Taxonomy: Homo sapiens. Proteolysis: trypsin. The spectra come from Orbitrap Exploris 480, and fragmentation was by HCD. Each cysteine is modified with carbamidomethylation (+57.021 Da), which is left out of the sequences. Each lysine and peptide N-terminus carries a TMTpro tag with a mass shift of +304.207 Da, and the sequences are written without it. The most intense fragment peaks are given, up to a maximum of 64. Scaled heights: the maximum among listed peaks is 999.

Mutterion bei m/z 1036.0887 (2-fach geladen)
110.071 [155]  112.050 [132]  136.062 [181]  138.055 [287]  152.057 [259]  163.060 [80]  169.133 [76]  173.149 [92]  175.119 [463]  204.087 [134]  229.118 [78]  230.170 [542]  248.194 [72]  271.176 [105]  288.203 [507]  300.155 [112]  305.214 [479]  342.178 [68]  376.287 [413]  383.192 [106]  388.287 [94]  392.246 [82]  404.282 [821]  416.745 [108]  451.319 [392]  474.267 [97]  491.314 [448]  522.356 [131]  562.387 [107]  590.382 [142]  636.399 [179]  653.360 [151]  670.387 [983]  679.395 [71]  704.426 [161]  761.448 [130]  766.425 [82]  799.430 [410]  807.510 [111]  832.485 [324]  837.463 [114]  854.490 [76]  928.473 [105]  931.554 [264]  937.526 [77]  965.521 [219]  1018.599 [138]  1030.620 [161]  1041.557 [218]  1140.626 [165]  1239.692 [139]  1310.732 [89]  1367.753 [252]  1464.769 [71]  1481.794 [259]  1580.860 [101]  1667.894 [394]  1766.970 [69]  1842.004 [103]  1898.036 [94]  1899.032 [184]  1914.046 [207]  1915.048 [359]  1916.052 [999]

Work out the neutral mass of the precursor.
2070.163 Da [(m/z − 1.00728) × 2].

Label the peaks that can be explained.
m/z 670.387: y6
m/z 404.282: b1
m/z 288.203: y2
m/z 305.214: whole tag
m/z 175.119: y1
m/z 491.314: b2
m/z 376.287: a1
m/z 799.430: y7
m/z 1667.894: y16
m/z 832.485: b6
m/z 931.554: b7
m/z 1481.794: y14
m/z 1367.753: y13
m/z 1041.557: y9
m/z 1140.626: y10
m/z 704.426: b4
m/z 1030.620: b8
m/z 653.360: y6-NH3
m/z 590.382: b3
m/z 1239.692: y11
m/z 761.448: b5
m/z 300.155: internal-GEL
m/z 562.387: a3
m/z 383.192: internal-EPVG
m/z 271.176: y2-NH3
m/z 928.473: y8
m/z 1580.860: y15
m/z 474.267: y4
m/z 1310.732: y12
m/z 1464.769: y14-NH3
m/z 342.178: internal-VNGA

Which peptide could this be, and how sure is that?
VSVNGAVVLEEPVGELR
Match confidence: confident
Competing matches: nothing close

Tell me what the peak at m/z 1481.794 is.
The ion y14 gives the peak at m/z 1481.794; it corresponds to the last 14 residues (NGAVVLEEPVGELR), charge 1+.

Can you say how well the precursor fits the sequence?
The calculated value is m/z 1036.0896, and the resulting error is -0.8 ppm.

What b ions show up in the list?
b1, b2, b3, b4, b5, b6, b7 and b8.

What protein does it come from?
Phosphoribosylformylglycinamidine synthase (PFAS, O15067), residues 992 to 1008.